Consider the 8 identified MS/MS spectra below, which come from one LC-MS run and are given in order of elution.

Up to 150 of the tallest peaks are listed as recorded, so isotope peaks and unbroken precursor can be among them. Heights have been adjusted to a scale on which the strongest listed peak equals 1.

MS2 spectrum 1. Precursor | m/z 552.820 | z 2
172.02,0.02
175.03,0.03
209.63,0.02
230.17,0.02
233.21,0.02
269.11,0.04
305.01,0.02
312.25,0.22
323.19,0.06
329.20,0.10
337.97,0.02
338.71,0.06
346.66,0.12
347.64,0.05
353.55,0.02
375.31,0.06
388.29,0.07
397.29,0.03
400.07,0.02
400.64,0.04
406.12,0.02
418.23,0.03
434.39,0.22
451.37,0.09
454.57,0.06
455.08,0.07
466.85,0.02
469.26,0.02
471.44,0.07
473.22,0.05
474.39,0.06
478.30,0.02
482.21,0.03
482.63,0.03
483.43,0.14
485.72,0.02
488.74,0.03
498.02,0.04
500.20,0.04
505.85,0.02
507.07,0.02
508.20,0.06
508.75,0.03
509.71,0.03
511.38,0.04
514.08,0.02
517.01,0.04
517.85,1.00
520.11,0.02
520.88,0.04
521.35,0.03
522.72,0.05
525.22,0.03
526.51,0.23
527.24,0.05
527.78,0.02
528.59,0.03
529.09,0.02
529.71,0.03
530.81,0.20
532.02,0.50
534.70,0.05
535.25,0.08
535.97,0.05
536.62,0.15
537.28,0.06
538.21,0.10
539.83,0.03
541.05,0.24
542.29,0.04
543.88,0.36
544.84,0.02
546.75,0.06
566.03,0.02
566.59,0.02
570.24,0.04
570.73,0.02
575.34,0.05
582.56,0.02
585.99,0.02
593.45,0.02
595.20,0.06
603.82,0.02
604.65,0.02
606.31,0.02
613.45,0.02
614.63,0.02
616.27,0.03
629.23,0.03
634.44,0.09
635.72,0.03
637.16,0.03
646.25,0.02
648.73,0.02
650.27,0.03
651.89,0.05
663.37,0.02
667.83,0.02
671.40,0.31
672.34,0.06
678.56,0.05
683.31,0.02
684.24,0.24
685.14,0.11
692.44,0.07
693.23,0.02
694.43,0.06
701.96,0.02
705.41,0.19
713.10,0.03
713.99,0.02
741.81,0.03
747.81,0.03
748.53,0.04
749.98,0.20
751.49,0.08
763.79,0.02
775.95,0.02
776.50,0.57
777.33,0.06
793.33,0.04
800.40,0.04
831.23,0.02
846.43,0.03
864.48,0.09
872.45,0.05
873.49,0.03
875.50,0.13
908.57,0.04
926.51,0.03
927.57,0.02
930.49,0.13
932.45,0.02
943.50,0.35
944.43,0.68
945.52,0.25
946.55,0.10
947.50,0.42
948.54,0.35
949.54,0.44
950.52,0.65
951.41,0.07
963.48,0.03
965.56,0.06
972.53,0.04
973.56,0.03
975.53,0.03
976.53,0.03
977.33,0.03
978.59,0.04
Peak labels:
175.03 → y1
329.20 → y3
671.40 → y7
434.39 → b1
535.25 → b2
634.44 → b3
705.41 → b4
776.50 → b5
930.49 → b7
312.25 → y3-NH3
543.88 → precursor-H2O++
672.34 → y7 isotope
777.33 → b5 isotope
Leading candidate: [+304.2071]-ETVAAPGR
Confidence in the match: 99%
Also possible: -

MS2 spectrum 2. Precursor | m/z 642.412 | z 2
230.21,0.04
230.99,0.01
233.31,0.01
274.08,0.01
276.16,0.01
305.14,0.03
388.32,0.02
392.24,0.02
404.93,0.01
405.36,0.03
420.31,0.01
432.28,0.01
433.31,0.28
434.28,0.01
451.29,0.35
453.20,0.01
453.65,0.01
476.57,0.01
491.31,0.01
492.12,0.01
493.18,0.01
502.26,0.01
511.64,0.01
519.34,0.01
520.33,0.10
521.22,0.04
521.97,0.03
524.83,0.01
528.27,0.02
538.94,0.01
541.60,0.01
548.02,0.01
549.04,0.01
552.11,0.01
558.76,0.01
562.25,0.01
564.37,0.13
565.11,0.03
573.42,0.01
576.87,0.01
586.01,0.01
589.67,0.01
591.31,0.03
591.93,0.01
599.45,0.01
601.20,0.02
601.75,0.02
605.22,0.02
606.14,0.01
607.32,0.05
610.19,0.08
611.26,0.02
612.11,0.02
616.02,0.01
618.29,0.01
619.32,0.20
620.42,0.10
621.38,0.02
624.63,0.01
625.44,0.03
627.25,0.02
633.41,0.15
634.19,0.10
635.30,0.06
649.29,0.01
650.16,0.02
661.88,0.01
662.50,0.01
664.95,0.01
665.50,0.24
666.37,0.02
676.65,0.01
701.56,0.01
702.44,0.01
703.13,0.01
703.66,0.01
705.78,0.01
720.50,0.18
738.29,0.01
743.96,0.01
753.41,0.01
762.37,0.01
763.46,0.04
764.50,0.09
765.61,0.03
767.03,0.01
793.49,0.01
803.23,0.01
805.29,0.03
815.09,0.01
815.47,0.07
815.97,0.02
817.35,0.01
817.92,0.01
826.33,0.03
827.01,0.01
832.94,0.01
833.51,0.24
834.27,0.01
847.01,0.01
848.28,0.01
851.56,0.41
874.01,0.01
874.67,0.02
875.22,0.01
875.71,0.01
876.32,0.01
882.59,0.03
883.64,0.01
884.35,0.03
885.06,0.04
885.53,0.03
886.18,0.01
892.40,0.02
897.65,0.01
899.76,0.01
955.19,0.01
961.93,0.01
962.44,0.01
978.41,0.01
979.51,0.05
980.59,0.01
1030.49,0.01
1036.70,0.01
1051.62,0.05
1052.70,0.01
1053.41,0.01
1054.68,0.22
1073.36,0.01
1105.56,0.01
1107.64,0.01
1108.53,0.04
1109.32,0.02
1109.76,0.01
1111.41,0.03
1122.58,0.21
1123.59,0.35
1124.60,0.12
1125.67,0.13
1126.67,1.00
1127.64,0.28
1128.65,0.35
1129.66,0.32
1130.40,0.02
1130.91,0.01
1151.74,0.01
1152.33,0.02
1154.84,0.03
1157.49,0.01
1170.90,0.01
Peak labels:
451.29 → y1
564.37 → y2
665.50 → y3
619.32 → b4
720.50 → b5
833.51 → b6
433.31 → y1-H2O
815.47 → b6-H2O
633.41 → precursor-H2O++
434.28 → y1-H2O isotope
620.42 → b4 isotope
666.37 → y3 isotope
Leading candidate: [+304.2071]-SVAGTLK[+304.2071]
Confidence in the match: 85%
Also possible: -

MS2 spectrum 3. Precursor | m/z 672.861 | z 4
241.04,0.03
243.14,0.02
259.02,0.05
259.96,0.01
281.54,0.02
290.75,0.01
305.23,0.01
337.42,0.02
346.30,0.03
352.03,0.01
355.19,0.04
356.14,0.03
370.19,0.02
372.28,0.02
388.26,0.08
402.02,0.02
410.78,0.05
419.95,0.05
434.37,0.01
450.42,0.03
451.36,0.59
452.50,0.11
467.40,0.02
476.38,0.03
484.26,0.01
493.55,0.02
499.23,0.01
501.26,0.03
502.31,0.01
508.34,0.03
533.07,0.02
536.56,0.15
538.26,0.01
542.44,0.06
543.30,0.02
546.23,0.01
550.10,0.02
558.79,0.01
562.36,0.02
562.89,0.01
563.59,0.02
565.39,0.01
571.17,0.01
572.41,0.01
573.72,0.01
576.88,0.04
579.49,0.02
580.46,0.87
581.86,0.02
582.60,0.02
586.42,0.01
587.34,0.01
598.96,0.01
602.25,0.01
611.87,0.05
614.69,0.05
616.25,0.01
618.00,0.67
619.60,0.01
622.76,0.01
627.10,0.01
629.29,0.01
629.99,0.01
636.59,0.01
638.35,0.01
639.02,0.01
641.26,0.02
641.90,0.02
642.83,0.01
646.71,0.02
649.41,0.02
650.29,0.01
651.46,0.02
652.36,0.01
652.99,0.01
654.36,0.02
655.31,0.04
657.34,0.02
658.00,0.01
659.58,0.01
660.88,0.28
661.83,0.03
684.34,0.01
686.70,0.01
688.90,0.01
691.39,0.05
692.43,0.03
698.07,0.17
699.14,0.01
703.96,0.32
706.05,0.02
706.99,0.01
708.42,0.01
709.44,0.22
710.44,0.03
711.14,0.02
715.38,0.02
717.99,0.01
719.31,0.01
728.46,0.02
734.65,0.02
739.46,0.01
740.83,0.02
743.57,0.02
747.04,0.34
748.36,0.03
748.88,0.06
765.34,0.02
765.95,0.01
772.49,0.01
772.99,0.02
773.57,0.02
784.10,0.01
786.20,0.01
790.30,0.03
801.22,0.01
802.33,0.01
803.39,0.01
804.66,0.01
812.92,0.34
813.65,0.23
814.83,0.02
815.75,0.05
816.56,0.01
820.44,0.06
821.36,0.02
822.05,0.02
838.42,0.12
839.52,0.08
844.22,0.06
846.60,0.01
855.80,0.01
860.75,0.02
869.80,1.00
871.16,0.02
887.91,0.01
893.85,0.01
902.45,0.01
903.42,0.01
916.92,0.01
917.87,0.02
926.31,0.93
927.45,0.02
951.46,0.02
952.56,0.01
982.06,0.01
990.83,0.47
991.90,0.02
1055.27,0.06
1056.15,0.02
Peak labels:
451.36 → y1
709.44 → y3
838.42 → y4
951.46 → y5
698.07 → b9++
812.92 → b11++
869.80 → b12++
926.31 → b13++
990.83 → b14++
1055.27 → b15++
562.36 → y2-H2O
691.39 → y3-H2O
820.44 → y4-H2O
580.46 → y2 or a2
452.50 → y1 isotope
710.44 → y3 isotope
821.36 → y4-H2O isotope
839.52 → y4 isotope
952.56 → y5 isotope
Leading candidate: [+304.2071]-RFEETGQELTELLEEEK[+304.2071]
Confidence in the match: 99%
Also possible: -

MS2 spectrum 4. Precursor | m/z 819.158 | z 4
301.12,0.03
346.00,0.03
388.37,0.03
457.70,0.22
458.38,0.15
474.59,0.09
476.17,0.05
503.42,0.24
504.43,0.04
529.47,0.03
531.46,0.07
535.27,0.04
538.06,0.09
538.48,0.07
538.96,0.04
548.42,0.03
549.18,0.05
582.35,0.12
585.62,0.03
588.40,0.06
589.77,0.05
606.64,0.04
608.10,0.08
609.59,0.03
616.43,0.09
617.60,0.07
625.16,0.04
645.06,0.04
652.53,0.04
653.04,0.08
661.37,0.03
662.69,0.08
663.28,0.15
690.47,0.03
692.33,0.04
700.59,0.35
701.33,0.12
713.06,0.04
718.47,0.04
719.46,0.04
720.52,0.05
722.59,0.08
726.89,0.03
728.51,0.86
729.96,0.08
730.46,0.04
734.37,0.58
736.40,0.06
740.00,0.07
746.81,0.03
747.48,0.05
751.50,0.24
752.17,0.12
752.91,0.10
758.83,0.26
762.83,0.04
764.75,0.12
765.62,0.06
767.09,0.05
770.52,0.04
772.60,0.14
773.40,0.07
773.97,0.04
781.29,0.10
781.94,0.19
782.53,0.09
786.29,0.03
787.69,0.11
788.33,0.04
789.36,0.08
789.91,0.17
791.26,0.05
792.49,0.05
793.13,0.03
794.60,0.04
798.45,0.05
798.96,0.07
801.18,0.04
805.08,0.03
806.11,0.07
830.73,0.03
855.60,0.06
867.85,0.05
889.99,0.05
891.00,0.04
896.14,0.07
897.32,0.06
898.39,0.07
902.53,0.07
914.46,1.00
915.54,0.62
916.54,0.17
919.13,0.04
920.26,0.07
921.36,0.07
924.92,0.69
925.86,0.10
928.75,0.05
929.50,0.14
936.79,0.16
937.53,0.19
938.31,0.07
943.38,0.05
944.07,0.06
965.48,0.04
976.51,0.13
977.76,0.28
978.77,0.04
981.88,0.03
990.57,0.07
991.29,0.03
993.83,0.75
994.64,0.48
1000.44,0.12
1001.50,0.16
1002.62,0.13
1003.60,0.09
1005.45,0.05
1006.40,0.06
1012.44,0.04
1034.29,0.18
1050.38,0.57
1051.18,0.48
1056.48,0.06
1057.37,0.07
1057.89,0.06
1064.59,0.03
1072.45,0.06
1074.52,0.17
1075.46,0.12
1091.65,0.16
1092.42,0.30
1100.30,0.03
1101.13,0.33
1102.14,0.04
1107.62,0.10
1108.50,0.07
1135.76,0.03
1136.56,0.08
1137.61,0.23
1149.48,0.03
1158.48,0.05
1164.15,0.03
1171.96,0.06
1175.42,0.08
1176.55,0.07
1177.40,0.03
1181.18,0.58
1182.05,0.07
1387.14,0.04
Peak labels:
503.42 → y5
616.43 → y6
730.46 → y7
914.46 → y9
457.70 → y9++
1074.52 → y10
538.06 → y10++
1175.42 → y11
701.33 → y13++
582.35 → b2
1005.45 → b5
993.83 → b13++
1050.38 → b14++
1091.65 → b15-H2O++
936.79 → y17++ or b12++
504.43 → y5 isotope
915.54 → y9 isotope
1075.46 → y10 isotope
1176.55 → y11 isotope
Leading candidate: [+304.2071]-NYEFM[+15.9949]WNPHLGYILTC[+57.0215]PSNLGTGLR
Confidence in the match: 98%
Also possible: -

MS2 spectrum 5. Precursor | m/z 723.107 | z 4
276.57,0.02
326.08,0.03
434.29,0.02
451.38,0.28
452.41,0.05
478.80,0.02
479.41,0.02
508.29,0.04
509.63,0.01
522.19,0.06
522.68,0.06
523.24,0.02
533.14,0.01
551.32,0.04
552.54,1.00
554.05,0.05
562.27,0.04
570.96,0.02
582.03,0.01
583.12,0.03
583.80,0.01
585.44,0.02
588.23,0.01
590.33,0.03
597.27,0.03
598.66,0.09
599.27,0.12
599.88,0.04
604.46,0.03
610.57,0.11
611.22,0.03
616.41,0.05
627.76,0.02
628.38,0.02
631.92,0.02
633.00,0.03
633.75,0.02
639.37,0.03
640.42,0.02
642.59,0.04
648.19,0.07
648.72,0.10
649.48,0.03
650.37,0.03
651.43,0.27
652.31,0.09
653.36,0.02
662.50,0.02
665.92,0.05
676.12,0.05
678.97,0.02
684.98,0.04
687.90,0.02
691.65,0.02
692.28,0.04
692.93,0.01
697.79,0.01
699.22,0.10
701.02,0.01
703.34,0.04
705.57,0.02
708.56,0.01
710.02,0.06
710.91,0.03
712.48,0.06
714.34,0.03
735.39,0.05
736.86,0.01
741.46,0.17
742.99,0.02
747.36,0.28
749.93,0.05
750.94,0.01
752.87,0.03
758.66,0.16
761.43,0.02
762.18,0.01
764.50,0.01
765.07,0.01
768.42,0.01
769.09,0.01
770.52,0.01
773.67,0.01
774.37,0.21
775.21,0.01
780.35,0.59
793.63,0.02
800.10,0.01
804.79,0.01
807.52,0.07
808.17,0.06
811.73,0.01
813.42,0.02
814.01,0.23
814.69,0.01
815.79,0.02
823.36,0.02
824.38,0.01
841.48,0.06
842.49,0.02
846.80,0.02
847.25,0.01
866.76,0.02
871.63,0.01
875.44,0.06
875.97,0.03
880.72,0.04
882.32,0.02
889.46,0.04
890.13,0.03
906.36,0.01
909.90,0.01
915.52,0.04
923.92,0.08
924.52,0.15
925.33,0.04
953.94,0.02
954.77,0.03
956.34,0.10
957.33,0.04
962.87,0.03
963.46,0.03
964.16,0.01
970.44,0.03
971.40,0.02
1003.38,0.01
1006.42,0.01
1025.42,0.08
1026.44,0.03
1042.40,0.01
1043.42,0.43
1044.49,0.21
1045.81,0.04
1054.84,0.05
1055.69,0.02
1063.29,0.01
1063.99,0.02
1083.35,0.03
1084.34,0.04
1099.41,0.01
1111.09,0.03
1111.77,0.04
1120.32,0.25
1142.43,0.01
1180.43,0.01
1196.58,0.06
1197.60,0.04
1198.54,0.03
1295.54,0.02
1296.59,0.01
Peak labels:
451.38 → y1
552.54 → y2
651.43 → y3
923.92 → y14++
597.27 → b2
712.48 → b3
841.48 → b4
956.34 → b5
1043.42 → b6
599.27 → b8++
758.66 → b11++
1120.32 → b17++
747.36 → y4-NH3
452.41 → y1 isotope
652.31 → y3 isotope
842.49 → b4 isotope
957.33 → b5 isotope
1044.49 → b6 isotope
Leading candidate: [+304.2071]-EYDEDSPGGNFDFFSNLVTK[+304.2071]
Confidence in the match: 99%
Also possible: -

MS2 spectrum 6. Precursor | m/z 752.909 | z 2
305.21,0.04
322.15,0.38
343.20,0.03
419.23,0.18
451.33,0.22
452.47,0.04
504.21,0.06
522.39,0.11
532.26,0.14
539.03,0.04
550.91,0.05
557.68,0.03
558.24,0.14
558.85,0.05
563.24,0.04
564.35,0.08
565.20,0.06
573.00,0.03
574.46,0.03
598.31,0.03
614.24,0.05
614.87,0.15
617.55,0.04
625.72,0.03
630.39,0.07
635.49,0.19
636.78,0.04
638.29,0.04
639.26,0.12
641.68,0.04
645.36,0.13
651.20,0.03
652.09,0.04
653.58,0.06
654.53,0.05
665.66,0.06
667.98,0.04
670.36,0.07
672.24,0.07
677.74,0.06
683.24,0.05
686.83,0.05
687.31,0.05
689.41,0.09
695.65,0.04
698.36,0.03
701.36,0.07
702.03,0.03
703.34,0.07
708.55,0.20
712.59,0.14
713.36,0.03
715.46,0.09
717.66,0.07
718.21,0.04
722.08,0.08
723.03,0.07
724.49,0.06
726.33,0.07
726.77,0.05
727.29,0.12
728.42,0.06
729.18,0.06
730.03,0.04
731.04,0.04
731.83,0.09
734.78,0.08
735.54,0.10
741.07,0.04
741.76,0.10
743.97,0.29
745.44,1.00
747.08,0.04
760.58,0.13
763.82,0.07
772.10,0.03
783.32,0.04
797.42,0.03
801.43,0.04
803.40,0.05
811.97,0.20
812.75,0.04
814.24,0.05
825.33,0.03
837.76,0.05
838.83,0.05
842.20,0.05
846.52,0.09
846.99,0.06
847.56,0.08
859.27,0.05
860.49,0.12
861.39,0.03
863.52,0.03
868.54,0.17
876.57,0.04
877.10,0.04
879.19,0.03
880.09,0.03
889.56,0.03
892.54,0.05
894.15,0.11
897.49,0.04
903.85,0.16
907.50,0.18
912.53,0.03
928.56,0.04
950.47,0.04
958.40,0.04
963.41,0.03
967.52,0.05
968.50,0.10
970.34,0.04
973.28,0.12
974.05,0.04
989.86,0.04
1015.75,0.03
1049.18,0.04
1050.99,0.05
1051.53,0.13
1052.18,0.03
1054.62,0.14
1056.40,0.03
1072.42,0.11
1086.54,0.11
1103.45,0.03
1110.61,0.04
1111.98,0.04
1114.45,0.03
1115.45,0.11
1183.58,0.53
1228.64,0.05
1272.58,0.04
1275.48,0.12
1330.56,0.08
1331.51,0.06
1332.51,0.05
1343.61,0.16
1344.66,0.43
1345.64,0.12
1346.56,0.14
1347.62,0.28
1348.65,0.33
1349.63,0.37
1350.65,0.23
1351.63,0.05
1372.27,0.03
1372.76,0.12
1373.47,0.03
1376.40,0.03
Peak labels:
322.15 → y2
451.33 → y3
598.31 → y4
745.44 → y5
860.49 → y6
1086.54 → y8
419.23 → b1
532.26 → b2
645.36 → b3
907.50 → b5
1054.62 → b6
1183.58 → b7
727.29 → y5-H2O
889.56 → b5-H2O
743.97 → precursor-H2O++
452.47 → y3 isotope
728.42 → y5-H2O isotope
861.39 → y6 isotope
Leading candidate: [+304.2071]-NIIDFFEFR
Confidence in the match: 99%
Also possible: -

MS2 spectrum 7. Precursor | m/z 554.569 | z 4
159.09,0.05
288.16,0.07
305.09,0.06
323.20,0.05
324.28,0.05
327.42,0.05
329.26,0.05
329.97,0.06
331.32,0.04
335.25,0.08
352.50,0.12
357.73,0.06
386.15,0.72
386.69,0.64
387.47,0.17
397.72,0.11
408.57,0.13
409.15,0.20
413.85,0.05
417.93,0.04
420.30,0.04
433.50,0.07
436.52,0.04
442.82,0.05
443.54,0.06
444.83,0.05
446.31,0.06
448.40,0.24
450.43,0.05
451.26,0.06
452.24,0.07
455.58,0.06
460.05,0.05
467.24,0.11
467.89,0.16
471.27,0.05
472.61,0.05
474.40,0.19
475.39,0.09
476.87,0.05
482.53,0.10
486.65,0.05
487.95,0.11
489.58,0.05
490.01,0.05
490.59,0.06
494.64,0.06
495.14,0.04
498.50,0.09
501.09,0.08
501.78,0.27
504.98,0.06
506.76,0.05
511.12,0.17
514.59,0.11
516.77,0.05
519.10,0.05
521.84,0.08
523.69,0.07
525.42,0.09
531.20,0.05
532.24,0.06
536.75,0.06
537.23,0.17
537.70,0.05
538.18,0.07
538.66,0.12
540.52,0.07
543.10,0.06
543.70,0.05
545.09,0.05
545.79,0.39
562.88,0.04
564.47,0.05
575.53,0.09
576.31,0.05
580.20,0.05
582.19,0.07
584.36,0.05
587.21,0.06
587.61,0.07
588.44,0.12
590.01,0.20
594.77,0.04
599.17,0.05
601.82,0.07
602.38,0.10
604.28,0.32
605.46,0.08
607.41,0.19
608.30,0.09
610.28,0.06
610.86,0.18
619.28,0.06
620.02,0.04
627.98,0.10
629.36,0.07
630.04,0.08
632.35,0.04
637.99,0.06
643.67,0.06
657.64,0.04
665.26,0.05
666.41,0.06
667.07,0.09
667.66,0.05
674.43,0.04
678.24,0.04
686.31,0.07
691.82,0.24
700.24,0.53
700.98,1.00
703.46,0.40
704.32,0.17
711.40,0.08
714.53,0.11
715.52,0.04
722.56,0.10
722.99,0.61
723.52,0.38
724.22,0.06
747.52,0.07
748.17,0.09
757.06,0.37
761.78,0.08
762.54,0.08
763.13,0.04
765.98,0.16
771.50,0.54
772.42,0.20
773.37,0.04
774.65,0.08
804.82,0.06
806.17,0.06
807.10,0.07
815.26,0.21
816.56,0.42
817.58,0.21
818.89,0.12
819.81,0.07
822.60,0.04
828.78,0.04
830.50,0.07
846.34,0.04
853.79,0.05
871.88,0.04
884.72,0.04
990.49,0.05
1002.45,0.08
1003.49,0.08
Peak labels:
335.25 → y2
448.40 → y3
674.43 → y5
771.50 → y6
607.41 → y10++
700.24 → y11++
757.06 → y12++
604.28 → b3
703.46 → b4
816.56 → b5
602.38 → b8++
722.99 → b10++
762.54 → b11-H2O++
159.09 → W immonium
605.46 → b3 isotope
704.32 → b4 isotope
772.42 → y6 isotope
817.58 → b5 isotope
Leading candidate: [+304.2071]-LADVLWNSQIPLLIC[+57.0215]R
Confidence in the match: 90%
Also possible: -

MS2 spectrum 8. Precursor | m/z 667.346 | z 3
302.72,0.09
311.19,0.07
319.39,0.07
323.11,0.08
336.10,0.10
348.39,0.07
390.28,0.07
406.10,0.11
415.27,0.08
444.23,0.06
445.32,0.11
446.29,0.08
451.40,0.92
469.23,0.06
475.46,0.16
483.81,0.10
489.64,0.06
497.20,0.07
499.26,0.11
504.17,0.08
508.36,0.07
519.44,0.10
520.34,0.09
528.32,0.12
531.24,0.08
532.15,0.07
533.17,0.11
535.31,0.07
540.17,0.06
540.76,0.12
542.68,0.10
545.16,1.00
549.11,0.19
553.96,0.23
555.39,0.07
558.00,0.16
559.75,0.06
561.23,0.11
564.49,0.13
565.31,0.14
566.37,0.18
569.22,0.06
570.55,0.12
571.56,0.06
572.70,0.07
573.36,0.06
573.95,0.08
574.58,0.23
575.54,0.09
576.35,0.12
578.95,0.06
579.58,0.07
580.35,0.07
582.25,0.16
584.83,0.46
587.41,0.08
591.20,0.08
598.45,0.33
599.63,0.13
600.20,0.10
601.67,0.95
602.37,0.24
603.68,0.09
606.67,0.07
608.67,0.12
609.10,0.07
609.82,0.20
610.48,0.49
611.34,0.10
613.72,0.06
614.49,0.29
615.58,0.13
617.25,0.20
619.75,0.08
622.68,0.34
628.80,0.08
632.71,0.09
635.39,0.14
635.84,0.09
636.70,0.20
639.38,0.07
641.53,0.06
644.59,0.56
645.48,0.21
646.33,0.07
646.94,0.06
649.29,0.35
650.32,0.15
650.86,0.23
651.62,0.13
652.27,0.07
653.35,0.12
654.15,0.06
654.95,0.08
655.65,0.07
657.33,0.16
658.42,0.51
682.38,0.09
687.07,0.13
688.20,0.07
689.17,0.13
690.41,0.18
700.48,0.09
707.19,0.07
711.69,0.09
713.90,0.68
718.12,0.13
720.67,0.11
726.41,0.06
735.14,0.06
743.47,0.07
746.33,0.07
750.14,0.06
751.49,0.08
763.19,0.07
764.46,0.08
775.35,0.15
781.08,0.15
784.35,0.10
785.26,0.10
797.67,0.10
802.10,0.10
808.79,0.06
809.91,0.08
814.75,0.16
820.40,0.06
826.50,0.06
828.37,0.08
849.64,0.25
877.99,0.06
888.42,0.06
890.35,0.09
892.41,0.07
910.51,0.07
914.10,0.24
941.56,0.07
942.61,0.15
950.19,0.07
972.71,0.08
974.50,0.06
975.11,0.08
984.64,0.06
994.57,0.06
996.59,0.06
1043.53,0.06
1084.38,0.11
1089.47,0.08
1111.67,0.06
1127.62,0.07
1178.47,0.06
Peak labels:
451.40 → y1
614.49 → y2
984.64 → y6
713.90 → y10++
849.64 → y13++
914.10 → y14++
775.35 → b14++
615.58 → y2 isotope
Leading candidate: [+42.0106]-MEGDVLDTLEALGYK[+304.2071]
Confidence in the match: 99%
Also possible: -

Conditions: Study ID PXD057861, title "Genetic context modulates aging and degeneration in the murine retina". Organism(s): Mus musculus. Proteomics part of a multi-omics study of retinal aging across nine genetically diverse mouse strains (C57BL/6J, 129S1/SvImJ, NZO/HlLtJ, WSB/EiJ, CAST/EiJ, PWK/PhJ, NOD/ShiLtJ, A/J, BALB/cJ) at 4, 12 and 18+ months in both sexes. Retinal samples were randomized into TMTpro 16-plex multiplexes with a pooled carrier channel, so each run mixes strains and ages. Experimental condition: material: retina; mixed conditions: nine mouse strains at 4, 12 and 18 months, both sexes, plus pooled carrier channel. The proteins had been digested by trypsin. Instrument: Orbitrap Eclipse; fragmentation: CID. Fragment masses are of low resolution, good to about 0.5 m/z.